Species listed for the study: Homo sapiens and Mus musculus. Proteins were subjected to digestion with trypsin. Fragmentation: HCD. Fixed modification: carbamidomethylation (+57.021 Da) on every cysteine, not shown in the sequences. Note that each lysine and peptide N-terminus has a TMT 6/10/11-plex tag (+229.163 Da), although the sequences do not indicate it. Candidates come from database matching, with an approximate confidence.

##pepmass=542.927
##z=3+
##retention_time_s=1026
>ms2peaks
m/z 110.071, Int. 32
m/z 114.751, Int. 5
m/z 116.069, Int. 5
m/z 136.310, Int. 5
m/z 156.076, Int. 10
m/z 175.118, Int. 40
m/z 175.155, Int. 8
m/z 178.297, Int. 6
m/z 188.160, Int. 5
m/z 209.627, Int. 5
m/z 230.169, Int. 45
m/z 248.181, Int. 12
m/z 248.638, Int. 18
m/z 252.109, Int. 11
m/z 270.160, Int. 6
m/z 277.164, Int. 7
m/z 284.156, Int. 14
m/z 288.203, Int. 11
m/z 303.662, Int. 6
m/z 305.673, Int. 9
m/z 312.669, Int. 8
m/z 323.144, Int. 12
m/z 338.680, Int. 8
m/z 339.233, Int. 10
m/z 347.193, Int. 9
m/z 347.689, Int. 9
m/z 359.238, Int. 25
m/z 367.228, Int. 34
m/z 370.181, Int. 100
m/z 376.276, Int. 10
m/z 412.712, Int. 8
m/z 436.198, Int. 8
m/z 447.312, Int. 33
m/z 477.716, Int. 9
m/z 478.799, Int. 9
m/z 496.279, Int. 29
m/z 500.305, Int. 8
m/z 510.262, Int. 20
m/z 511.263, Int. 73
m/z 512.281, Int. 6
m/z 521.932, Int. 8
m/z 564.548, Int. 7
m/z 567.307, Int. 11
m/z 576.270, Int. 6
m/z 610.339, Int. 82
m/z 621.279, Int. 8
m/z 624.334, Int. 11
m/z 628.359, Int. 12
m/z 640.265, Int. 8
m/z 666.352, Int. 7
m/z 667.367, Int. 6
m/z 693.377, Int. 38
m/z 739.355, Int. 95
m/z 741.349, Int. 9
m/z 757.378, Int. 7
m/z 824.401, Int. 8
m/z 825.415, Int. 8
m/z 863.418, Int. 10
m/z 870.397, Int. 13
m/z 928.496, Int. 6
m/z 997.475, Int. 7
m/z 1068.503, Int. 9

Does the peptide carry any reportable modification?
Yes; oxidation on M7.

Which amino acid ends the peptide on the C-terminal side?
R = arginine.

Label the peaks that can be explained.
y1 at 175.12; y2 at 288.20; y3 at 359.24; y5^2 at 277.16; y6 at 610.34; y6^2 at 305.67; y7 at 757.38; b1 at 367.23; b2^2 at 248.64; b3 at 567.31; b3^2 at 284.16; b4 at 624.33; b4^2 at 312.67; b5 at 739.36; b5^2 at 370.18; b6 at 870.40; y7-CH4SO at 693.38; y8-NH3^2 at 436.20; b4-H2O^2 at 303.66; a1 at 339.23; int. GGH at 252.11; int. GGHA at 323.14; immonium H at 110.07; cleaved tag at 230.17

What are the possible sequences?
HEAGDMM[Oxidation]GGHAIR (secure)

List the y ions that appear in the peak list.
y1, y2, y3, y5, y6 and y7.

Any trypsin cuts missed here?
Count: 0.

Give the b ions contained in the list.
b1, b2, b3, b4, b5 and b6.